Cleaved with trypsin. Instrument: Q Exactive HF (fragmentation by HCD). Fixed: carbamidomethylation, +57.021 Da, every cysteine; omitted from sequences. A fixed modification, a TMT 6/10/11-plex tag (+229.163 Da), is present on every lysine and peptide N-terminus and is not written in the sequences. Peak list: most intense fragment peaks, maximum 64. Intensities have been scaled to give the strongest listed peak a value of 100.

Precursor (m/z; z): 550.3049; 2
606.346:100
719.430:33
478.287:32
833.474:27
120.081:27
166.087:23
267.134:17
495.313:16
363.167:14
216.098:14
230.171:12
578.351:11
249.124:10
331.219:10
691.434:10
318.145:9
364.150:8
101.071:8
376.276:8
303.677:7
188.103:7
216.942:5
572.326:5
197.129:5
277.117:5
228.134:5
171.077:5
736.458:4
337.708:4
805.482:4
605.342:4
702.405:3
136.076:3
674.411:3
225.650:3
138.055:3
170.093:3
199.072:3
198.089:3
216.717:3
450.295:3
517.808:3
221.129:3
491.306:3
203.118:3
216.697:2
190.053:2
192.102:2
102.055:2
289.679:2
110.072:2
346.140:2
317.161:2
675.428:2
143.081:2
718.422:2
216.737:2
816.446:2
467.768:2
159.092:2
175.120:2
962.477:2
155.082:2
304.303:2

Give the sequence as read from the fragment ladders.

The neutral mass of the precursor (m/z 550.3049, 2+) is 1098.595 Da.

b series, N-terminal end first, starting from the mass of a proton (1.007):
b1 331.219: +330.212 = T with the terminal +229.16
b2 478.287: +147.068 = F
b3 606.346: +128.059 = Q
b4 719.430: +113.084 = L/I
b5 833.474: +114.044 = N
How far from the last b ion to MH+ minus water? 248.12 = maybe F + T; order not shown

Sequence with mass gaps: TFQLN[248.12 Da]. Leu and Ile weigh the same, so both are written L.

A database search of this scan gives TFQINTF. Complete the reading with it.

- TF: calculated 248.116, observed 248.12
Total: 1098.591 Da calculated, 1098.595 Da from the precursor.

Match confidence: 0.99
What each peak is:
ion	m/z
b3	606.35
b4	719.43
b2	478.29
b5	833.47
F immonium	120.08
y1	166.09
y2	267.13
y3-H2O	363.17
NT internal	216.10
whole tag	230.17
a3	578.35
y2-H2O	249.12
b1	331.22
a4	691.43
y3-NH3	364.15
Q immonium	101.07
NT-CO internal	188.10
IN internal	228.13
a5	805.48
b4-NH3	702.41
NT-H2O internal	198.09
a2	450.30
b5-NH3	816.45